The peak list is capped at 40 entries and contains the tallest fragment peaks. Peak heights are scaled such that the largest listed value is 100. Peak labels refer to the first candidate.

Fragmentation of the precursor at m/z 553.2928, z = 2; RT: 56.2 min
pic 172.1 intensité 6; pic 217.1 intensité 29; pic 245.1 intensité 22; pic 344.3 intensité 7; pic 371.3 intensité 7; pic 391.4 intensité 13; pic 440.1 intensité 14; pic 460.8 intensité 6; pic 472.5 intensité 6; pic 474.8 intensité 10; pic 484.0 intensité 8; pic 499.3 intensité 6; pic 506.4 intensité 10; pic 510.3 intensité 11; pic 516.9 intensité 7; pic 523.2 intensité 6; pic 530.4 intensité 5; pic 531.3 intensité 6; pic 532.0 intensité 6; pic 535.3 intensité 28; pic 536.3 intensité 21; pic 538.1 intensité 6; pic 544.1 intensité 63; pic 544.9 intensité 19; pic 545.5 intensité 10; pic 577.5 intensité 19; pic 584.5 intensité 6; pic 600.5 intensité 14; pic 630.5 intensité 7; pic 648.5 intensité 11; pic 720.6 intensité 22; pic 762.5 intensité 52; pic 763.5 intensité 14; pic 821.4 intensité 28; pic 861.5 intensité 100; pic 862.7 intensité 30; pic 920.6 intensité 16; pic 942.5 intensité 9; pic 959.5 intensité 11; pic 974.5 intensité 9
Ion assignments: a2 = 217.1 | b2 = 245.1 | b3 = 344.3 | y3 = 391.4 | y4 = 506.4 | prec-H2O++ = 544.1 | y5 = 577.5 | b6 = 600.5 | y6-H2O = 630.5 | y6 = 648.5 | y7 = 762.5 | y7 13C = 763.5 | y8 = 861.5 | y8 13C = 862.7 | b9-NH3 = 942.5 | b9 = 959.5 | y9 = 974.5
Top candidate: MLVNAADMLK
Assignment confidence: very high, 99%
Molecular formula: C47H84N12O14S2; Monoisotopic mass: 1104.5671 Da; Mass error: +3.5 ppm; Intensity explained: 62%; Bonds covered: 8 of 9; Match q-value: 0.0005; Protein: Fructose-bisphosphate aldolase, class II (SAMN02745229_02532, A0A1M5ZPN4); Residues: 1-10; Protein's organism: Butyrivibrio fibrisolvens; Observed mass: 1104.571 Da

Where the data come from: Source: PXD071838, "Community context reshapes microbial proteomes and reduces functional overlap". The digestion used trypsin. Precursors were fragmented using CID. Fragments were measured at unit resolution, so match them within 0.5 m/z.